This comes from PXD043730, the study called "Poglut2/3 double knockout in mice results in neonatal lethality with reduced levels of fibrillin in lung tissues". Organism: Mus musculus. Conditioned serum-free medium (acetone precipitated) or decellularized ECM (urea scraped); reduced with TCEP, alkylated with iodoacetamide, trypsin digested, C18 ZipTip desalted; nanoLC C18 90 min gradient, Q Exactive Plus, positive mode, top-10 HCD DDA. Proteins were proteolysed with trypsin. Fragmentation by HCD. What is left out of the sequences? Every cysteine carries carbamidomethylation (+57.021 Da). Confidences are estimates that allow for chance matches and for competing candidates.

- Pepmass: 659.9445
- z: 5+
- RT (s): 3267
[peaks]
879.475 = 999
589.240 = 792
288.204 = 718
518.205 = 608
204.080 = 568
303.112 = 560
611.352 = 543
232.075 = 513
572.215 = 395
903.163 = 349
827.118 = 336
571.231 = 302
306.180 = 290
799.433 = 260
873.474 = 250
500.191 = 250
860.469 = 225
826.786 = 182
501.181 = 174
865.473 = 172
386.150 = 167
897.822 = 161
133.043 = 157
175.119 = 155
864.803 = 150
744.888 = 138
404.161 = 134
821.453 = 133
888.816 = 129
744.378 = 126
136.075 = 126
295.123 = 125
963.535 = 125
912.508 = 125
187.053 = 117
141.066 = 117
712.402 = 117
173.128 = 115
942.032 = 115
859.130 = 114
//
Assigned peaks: -
Ranked matches: unassigned